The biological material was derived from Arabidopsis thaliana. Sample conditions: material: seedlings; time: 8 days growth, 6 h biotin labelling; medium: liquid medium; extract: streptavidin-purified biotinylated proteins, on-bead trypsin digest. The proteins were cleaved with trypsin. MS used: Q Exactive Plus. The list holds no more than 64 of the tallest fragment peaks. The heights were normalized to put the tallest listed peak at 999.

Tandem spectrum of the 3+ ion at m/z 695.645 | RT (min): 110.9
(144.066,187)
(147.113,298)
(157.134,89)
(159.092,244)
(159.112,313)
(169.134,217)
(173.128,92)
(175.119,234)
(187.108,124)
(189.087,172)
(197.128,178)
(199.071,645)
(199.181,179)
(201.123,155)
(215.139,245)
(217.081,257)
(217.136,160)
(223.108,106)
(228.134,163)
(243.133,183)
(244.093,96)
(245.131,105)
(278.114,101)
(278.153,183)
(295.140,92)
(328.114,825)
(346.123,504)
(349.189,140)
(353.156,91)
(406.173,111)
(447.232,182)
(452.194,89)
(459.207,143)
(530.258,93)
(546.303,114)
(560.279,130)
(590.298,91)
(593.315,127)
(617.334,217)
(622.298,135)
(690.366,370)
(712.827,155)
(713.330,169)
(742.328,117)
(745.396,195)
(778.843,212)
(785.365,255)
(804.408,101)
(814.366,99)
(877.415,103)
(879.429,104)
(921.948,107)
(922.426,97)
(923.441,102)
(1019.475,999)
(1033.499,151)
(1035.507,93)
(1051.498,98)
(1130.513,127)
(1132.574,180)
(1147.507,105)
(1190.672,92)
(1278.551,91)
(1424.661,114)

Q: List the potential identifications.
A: DTEIAMGGYQPHYSWAMK
Match probability: 99%
Runners-up: nothing close

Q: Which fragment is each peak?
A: 147.11 -> y1, 278.15 -> y2, 349.19 -> y3, 622.30 -> y5, 785.37 -> y6, 922.43 -> y7, 1019.48 -> y8, 712.83 -> y12(2+), 217.08 -> b2, 346.12 -> b3, 459.21 -> b4, 1130.51 -> y9-NH3, 199.07 -> b2-H2O, 328.11 -> b3-H2O, 189.09 -> a2, 215.14 -> internal EI-CO, 243.13 -> internal EI, 278.11 -> internal GGY, 406.17 -> internal GGYQ, 742.33 -> internal PHYSWA, 159.09 -> immonium W, 713.33 -> y12(2+) M+1

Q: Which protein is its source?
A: Phospholipase D gamma 1 (PLDGAMMA1, Q9T053), residues 737 to 754 (other genes whose proteins hold it: 3).

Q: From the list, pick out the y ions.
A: y1, y2, y3, y5, y6, y7, y8 and y12.

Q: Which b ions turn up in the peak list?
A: b2, b3 and b4.

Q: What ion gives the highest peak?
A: The peak at m/z 1019.475 belongs to y8, i.e. the last 8 residues (PHYSWAMK), charge 1+.